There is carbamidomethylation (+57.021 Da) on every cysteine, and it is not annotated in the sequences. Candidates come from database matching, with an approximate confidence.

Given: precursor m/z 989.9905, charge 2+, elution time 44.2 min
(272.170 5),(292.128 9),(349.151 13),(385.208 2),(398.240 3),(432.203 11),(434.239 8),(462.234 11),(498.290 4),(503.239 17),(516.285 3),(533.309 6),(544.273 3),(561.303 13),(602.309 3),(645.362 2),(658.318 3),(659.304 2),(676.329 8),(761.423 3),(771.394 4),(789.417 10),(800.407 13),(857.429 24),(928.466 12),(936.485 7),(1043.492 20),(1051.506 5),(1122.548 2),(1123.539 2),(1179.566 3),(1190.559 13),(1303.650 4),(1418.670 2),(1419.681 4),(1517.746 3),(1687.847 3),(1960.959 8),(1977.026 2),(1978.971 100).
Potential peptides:
1. YQGLVDLFDAGPTVACPR, probability 99%
Monoisotopic mass: 1977.9618 Da
Precursor error: +2.3 ppm
Intensity explained: 93%
Cleavages seen: 14 of 17
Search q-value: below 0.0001
Protein match: Arginine N-succinyltransferase, beta chain (CCNA_01678, A0A0H3CA03)
Organism: Caulobacter vibrioides
Precursor neutral mass: 1977.966 Da
Order not shown by the fragments: Y1-Q2, P12-T13, P17-R18
Explained peaks:
272.170 y2
292.128 b2
349.151 b3
385.208 GLVD internal
398.240 QGLV internal
432.203 y3
434.239 a4
462.234 b4
503.239 y4
533.309 a5
544.273 b5-NH3
561.303 b5
602.309 y5
658.318 b6-H2O
659.304 b6-NH3
676.329 b6
761.423 a7
771.394 b7-H2O
789.417 b7
800.407 y7
857.429 y8
928.466 y9
936.485 b8
1043.492 y10
1051.506 b9
1122.548 b10
1179.566 b11
1190.559 y11
1303.650 y12
1418.670 y13
1517.746 y14
1687.847 y16
1978.971 precursor

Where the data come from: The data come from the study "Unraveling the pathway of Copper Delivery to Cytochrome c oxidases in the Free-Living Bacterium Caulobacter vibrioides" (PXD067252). Biological source: Caulobacter vibrioides NA1000. Sample details: strain: NA1000; material: whole cells. Digestion was done with trypsin. The spectra were recorded on timsTOF Pro.